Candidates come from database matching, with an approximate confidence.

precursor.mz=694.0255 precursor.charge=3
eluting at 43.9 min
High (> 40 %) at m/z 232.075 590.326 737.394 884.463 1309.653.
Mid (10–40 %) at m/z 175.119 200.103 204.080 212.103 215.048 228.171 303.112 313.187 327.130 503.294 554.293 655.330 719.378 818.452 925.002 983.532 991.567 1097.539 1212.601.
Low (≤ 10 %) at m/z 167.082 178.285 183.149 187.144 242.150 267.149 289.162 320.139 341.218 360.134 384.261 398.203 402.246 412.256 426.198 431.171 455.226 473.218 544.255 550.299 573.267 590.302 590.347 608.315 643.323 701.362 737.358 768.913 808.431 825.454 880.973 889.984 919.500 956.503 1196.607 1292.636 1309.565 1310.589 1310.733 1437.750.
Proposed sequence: AC(+57.02)AQLVKPGGDVFFSTLNR
Confidence: secure
Modifications: carbamidomethylation on C2; Calculated mass: 2079.0571 Da; Precursor mass error: -1.2 ppm; Cleavages seen: 15 of 18; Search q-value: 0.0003; Source protein: Ubiquinone biosynthesis O-methyltransferase (ubiG, Q8XE29); Protein's organism: Escherichia coli; Measured neutral mass: 2079.055 Da; Order not fixed by the main ion series: A1-C2, G9-D11
Interpreted peaks:
175.12 → y1
200.10 → internal AQ
204.08 → a2
212.10 → internal PGG
228.17 → internal VK
232.08 → b2
242.15 → internal QL
289.16 → y2
303.11 → b3
313.19 → internal AQL
327.13 → internal PGGD
341.22 → internal QLV
360.13 → internal C(+57.02)AQ
402.25 → y3
412.26 → internal AQLV
426.20 → internal PGGDV
431.17 → b4
473.22 → internal C(+57.02)AQL
503.29 → y4
544.26 → b5
573.27 → internal PGGDVF
590.33 → y5
643.32 → b6
655.33 → y12++
719.38 → y13++
737.36 → b14-NH3++
737.39 → y6
768.91 → y14++
825.45 → y15++
880.97 → y16-NH3++
884.46 → y7
925.00 → y17++
983.53 → y8
1097.54 → b11
1196.61 → b12
1212.60 → y11
1292.64 → y12-NH3
1309.65 → y12
1437.75 → y13

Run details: Derived from Escherichia coli. The sample: run type: fraction series; strain: K12; material: affinity pull-down eluate from cell lysate; genotype: SPA-tagged nusG; treatment: anti-FLAG pull-down, bait NusG; extract: sulfo-SDA crosslinked tryptic peptides, peptide size exclusion fraction; fraction: SEC fraction 08. The protease here was trypsin. Instrument = Orbitrap Fusion Lumos.